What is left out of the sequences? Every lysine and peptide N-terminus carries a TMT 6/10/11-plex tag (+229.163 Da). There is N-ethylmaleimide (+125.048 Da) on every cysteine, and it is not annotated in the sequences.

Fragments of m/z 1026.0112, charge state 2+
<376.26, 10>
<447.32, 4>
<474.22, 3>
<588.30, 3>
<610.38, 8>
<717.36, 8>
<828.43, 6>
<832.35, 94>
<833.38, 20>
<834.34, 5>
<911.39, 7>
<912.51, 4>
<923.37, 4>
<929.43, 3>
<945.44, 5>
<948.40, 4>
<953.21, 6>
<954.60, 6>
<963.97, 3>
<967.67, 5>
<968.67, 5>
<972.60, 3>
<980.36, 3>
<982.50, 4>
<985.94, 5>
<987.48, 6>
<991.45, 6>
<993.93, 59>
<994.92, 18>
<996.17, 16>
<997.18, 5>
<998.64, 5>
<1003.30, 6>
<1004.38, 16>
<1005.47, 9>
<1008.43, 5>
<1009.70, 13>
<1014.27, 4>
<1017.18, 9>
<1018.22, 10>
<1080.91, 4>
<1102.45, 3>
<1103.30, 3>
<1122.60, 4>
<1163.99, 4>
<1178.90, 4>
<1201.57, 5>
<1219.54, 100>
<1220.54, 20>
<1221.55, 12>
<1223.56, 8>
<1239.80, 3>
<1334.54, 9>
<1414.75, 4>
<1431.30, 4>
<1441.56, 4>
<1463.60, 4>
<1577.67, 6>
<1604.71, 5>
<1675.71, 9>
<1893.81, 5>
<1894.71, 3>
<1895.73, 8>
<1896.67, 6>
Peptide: LMNEDPMYSMYAK
Confidence: 0.99
Molecular formula: C85[13C]8H145N17[15N]2O26S3 | Calculated mass: 2049.9979 Da | Protein match: Signal transducing adapter molecule 1 (Stam, P70297) | Taxon: Mus musculus | Neutral mass: 2050.008 Da | Order not shown by the fragments: L1-M2, S9-M10
Peak annotations: 376.26 -> y1; 447.32 -> y2; 474.22 -> b2; 588.30 -> b3; 610.38 -> y3; 717.36 -> b4; 828.43 -> y5; 832.35 -> b5; 833.38 -> b5 13C; 911.39 -> b6-18; 929.43 -> b6; 991.45 -> y6; 1017.18 -> parent-18^2+; 1122.60 -> y7; 1201.57 -> y8-18; 1219.54 -> y8; 1220.54 -> y8 13C; 1223.56 -> b8; 1334.54 -> y9; 1441.56 -> b10; 1463.60 -> y10; 1577.67 -> y11; 1604.71 -> b11; 1675.71 -> b12

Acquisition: This sample is of Mus musculus origin. Enzyme: trypsin. MS instrument: LTQ Orbitrap Velos | fragmentation: CID. Expect fragment mass errors of up to 0.5 m/z.